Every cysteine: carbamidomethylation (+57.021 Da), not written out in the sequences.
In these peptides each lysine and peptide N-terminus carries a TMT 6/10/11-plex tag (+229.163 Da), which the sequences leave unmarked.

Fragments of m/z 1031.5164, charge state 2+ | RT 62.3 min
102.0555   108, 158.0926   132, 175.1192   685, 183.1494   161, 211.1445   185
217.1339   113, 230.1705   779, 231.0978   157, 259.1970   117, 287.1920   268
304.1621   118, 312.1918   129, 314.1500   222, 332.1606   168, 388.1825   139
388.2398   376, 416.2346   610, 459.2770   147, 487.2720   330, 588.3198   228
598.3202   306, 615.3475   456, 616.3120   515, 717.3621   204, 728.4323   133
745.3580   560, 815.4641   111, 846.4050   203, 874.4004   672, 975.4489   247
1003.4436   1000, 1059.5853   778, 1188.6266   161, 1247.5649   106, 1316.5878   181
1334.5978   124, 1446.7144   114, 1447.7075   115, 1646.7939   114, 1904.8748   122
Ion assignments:
| m/z | ion |
|---|---|
| 102.0555 | Imm-E |
| 158.0926 | y1-NH3 |
| 175.1192 | y1 |
| 183.1494 | internal LP-CO |
| 211.1445 | internal LP |
| 230.1705 | whole tag |
| 231.0978 | internal TE |
| 259.1970 | a1 |
| 287.1920 | b1 |
| 304.1621 | y2 |
| 312.1918 | internal PLT |
| 314.1500 | internal PFS-H2O |
| 332.1606 | internal PFS |
| 388.1825 | y3-NH3 |
| 388.2398 | a2 |
| 416.2346 | b2 |
| 459.2770 | a3 |
| 487.2720 | b3 |
| 588.3198 | a4 |
| 598.3202 | y5-NH3 |
| 615.3475 | y5 |
| 616.3120 | b4 |
| 717.3621 | a5 |
| 728.4323 | y6 |
| 745.3580 | b5 |
| 815.4641 | y7 |
| 846.4050 | a6 |
| 874.4004 | b6 |
| 975.4489 | a7 |
| 1003.4436 | b7 |
| 1059.5853 | y9 |
| 1188.6266 | y10 |
| 1247.5649 | b9 |
| 1316.5878 | b10-H2O |
| 1334.5978 | b10 |
| 1446.7144 | y12 |
| 1447.7075 | y12 13C |
| 1646.7939 | y14 |
Best candidate: GEAEEEEPFSLPLTER, 99%
PTMs: only the fixed ones; Share of listed intensity explained: 98%; Bonds covered: 12 of 15; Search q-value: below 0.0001; Observed mass: 2061.018 Da

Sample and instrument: The sample derives from Mus musculus. The proteins were cleaved with trypsin. The instrument was Q Exactive HF.